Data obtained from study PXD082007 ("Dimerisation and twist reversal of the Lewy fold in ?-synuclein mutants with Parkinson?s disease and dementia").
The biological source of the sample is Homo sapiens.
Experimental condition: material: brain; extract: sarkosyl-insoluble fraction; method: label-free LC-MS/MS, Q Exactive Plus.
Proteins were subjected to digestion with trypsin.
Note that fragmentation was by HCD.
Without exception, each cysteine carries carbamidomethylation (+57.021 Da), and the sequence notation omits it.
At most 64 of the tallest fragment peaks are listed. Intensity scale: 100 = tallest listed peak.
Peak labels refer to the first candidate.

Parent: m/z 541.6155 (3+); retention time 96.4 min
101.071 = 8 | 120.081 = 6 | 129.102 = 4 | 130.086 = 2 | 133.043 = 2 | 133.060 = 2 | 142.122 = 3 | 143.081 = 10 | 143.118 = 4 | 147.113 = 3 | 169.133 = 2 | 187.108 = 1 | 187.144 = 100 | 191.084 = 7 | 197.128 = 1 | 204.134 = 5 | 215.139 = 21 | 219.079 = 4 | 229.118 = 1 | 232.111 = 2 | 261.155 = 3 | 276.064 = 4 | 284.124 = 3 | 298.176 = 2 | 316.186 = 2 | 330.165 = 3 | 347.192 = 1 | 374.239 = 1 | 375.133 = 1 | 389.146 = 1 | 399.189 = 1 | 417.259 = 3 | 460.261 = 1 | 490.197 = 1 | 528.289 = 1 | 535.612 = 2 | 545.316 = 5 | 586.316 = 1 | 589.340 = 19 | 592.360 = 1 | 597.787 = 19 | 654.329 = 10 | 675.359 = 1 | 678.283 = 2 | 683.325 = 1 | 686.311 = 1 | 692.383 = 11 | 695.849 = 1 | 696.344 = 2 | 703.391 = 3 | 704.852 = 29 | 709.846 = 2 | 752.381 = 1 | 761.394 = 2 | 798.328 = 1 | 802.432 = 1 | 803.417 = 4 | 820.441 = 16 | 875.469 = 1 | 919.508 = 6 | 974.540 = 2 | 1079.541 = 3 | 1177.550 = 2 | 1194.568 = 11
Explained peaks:
- imm. Q, 101.071
- imm. F, 120.081
- y1-H2O, 129.102
- y1-NH3, 130.086
- imm. C(cam), 133.043
- y1, 147.113
- y2-NH3, 187.108
- a2, 187.144
- b2-H2O, 197.128
- y2, 204.134
- b2, 215.139
- internal ID, 229.118
- y3, 261.155
- internal DC, 276.064
- b3-H2O, 298.176
- b3, 316.186
- internal TID, 330.165
- internal DCV, 375.133
- internal IDC, 389.146
- y4, 417.259
- y8²⁺, 460.261
- internal TIDC, 490.197
- y5-NH3, 528.289
- prec-H2O³⁺, 535.612
- y5, 545.316
- y10²⁺, 597.787
- y11²⁺, 654.329
- y6-NH3, 675.359
- b6-H2O, 686.311
- y6, 692.383
- y12-H2O²⁺, 695.849
- y12-NH3²⁺, 696.344
- y12²⁺, 704.852
- y13²⁺, 761.394
- y7-NH3, 803.417
- y7, 820.441
- y8, 919.508
- y9, 1079.541
- y10-NH3, 1177.550
- y10, 1194.568
Assignment: TLTIDCVQFQRGGK
Probability correct: 99%
PTMs: only the fixed ones
Formula: C69H115N21O22S
Precursor mass error: +0.0 ppm
Bonds covered: 13 of 13
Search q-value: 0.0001
Order not fixed by the main ion series: none